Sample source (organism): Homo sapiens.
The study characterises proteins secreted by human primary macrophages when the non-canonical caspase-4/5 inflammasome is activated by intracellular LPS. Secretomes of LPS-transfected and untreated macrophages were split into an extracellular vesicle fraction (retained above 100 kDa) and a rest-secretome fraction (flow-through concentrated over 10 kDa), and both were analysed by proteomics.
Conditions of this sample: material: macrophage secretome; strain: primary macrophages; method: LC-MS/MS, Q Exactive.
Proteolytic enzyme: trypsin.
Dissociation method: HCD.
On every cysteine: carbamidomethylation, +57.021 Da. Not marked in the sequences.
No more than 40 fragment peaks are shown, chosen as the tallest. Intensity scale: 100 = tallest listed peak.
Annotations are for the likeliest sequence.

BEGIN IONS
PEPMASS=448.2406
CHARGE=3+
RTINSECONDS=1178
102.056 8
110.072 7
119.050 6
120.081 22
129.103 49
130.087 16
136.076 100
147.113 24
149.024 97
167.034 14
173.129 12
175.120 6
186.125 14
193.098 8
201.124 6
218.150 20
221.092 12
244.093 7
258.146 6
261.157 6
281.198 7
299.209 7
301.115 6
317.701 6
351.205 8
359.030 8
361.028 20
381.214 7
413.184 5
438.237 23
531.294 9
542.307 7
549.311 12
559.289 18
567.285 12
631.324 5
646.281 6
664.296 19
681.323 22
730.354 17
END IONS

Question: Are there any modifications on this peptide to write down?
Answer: Nope.

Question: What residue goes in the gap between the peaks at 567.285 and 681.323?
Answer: Gap: 114.038 | Match: asparagine (N) | Residue mass: 114.043

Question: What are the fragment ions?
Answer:
y1: 147.113
y2: 218.150
y3: 381.214
y4: 438.237
y5: 567.285
y6: 681.323
b2: 186.125
b3: 299.209
b5: 549.311
y1-18: 129.103
y1-17: 130.087
y2-17: 201.124
y6-17: 664.296
b3-18: 281.198
b5-18: 531.294
internal GY-28: 193.098
internal GY: 221.092
internal NE: 244.093
internal NEG: 301.115
immonium E: 102.056
immonium Y: 136.076

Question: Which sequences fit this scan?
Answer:
#1 GKIYSLNEGYAK 0.99

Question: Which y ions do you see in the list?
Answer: y1, y2, y3, y4, y5 and y6.

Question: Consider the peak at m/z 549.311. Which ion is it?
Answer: The peak at m/z 549.311 belongs to b5, i.e. the first 5 residues (GKIYS), charge 1+.

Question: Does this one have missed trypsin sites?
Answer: 1: after K2.